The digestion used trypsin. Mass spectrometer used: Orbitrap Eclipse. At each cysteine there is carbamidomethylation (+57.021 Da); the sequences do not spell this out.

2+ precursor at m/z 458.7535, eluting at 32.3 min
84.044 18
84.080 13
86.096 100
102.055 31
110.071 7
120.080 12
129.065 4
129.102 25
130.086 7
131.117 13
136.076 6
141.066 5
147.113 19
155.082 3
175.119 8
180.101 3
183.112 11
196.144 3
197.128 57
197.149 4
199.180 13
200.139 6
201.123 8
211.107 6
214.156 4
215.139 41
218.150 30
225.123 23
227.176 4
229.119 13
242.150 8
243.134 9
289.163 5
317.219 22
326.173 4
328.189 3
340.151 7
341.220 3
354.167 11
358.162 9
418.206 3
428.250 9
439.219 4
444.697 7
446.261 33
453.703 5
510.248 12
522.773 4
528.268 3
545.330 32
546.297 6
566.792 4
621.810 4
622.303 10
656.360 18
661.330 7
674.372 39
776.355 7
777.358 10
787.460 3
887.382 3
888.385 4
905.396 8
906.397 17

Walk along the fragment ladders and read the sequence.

The uncharged mass of the precursor at m/z 458.7535 (2+) is 915.492 Da.

In the y series, reading runs from the C-terminus and begins at water plus a proton (19.018):
y1 147.113: +128.095 = K
y2 218.150: +71.037 = A
y3 317.219: +99.069 = V
y4 446.261: +129.042 = E
y5 545.330: +99.069 = V
y6 674.372: +129.042 = E
y7 787.460: +113.088 = L/I
Interval from the last y ion to the full peptide (MH+): 129.04 = E

The spectrum matches ELEVEVAK, whose calculated mass is 915.491 Da. The steps do not tell L from I, so the letters chosen there are not shown by the ladders.

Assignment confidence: 0.99
Peak labels: Imm-E-H2O = 84.044 | Imm-K-NH3 = 84.080 | Imm-L/I = 86.096 | a1 = 102.055 | y1-H2O = 129.102 | y1-NH3 = 130.086 | y1 = 147.113 | y2-H2O = 200.139 | y2-NH3 = 201.123 | EV-H2O internal = 211.107 | a2 = 215.139 | y2 = 218.150 | b2-H2O = 225.123 | EV internal = 229.119 | b2 = 243.134 | y3 = 317.219 | VEV internal = 328.189 | EVE-H2O internal = 340.151 | b3-H2O = 354.167 | EVE internal = 358.162 | y4-H2O = 428.250 | y4 = 446.261 | y5 = 545.330 | y6-H2O = 656.360 | y6 = 674.372 | y7 = 787.460